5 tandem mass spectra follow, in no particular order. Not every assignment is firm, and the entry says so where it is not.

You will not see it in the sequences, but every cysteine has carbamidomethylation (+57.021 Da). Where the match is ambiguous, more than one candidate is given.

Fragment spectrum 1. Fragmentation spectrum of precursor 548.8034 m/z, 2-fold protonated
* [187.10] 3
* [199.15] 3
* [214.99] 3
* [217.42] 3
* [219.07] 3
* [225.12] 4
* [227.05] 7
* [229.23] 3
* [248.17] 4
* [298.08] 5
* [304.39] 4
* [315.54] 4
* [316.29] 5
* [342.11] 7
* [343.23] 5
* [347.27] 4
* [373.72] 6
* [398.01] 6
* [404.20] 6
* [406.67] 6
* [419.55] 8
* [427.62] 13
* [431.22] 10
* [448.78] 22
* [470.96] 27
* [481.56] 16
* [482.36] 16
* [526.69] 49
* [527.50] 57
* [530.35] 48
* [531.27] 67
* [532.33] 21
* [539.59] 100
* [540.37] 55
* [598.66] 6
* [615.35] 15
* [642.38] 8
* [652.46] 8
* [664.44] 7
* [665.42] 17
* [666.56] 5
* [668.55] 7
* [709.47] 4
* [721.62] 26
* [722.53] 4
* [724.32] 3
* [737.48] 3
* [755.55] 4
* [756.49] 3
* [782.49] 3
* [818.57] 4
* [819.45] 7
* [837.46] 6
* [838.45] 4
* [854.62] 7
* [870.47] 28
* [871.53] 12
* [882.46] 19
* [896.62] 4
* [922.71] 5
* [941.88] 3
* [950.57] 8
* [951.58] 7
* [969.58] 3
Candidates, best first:
1. LIDEHTQLK	0.60
Interpreted peaks:
a2	199.15
b2	227.05
b3	342.11
prec-H2O++	539.59
b6	709.47
y6-H2O	737.48
y6	755.55
b7-H2O	819.45
b7	837.46
y7	870.47
y7 M+1	871.53
b8	950.57

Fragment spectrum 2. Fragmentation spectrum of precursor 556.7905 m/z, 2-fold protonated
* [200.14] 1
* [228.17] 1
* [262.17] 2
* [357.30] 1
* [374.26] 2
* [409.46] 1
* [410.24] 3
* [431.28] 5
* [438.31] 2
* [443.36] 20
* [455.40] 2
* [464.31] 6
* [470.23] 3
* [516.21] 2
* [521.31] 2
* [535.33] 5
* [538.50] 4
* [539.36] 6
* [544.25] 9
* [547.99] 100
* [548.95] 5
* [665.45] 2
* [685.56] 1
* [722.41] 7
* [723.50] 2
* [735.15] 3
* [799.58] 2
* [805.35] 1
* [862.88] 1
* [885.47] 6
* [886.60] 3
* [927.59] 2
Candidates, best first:
1. QVYGLNFGSK	0.85
Theoretical neutral mass: 1111.5662 Da
Intensity explained: 76%
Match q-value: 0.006
Stretches of unproven order: Q1-V2, L5-N6, F7-K10
Interpreted peaks:
b4-NH3	431.28
y4	438.31
y8++	443.36
y5-NH3	535.33
b5-NH3	544.25
prec-H2O++	547.99
y6	665.45
y7	722.41
y7 M+1	723.50
y8	885.47
y8 M+1	886.60

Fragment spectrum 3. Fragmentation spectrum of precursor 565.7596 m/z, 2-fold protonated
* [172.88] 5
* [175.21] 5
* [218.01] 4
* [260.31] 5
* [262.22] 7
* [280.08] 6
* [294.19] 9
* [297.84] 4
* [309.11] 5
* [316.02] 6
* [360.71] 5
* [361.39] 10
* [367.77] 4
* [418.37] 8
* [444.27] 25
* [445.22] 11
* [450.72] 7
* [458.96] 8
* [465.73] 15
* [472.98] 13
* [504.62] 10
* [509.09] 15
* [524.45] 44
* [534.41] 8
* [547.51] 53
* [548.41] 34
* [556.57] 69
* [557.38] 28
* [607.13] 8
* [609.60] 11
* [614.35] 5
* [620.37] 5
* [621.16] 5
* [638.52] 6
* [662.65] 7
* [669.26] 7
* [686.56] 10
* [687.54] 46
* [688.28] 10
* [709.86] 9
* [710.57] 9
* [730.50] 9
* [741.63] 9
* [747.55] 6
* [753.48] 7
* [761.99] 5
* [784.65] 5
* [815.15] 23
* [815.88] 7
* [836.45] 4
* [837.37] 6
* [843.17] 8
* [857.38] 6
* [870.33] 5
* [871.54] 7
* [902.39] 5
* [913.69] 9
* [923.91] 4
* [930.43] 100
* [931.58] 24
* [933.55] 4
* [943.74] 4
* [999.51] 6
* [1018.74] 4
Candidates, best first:
1. SLDQYDFSR	0.90
Theoretical neutral mass: 1129.5040 Da
Intensity explained: 43%
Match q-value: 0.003
Stretches of unproven order: S1-L2, D6-F7
Interpreted peaks:
y1	175.21
y2	262.22
b3	316.02
b4	444.27
y7++	465.73
y4	524.45
prec-H2O++	556.57
b5	607.13
y5-H2O	669.26
y5	687.54
y7	930.43
y7 M+1	931.58

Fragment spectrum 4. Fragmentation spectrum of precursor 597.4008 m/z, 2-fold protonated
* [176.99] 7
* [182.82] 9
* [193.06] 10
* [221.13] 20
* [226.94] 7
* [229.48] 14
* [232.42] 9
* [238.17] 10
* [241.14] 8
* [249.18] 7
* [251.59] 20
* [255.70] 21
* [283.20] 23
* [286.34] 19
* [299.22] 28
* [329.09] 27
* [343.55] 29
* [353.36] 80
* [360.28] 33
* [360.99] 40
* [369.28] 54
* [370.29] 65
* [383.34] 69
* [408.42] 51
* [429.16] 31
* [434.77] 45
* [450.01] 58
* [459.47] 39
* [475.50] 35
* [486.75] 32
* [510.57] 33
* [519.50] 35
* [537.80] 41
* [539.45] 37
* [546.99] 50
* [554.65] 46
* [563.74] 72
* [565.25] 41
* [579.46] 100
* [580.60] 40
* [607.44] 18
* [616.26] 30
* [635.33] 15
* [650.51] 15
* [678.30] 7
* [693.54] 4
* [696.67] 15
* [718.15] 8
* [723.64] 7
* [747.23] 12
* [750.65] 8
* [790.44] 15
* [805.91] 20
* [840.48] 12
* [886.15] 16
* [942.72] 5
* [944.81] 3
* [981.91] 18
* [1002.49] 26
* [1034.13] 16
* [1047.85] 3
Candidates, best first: not identified

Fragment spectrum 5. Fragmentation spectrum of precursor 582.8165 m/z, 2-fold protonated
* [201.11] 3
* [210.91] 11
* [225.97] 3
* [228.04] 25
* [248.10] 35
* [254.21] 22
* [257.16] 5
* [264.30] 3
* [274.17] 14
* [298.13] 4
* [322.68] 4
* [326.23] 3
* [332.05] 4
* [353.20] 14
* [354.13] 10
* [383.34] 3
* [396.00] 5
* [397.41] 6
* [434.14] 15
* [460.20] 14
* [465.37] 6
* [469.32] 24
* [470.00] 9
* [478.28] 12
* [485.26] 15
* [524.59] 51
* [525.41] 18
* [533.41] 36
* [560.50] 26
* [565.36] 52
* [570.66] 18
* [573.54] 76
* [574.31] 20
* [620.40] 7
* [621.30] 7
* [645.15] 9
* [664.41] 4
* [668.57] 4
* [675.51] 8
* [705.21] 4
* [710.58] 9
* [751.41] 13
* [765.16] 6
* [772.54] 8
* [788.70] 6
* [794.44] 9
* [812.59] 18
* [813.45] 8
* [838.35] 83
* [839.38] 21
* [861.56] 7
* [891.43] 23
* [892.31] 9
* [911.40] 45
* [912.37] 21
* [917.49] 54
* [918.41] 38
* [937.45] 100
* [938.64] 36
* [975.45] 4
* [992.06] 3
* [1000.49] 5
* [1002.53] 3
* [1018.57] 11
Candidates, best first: no peptide assigned

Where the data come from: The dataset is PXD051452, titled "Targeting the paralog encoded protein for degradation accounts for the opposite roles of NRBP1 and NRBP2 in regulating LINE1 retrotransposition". The sample analysed here came from Homo sapiens. Digestion enzyme: trypsin. MS2 resolution: low (0.5 m/z tolerance).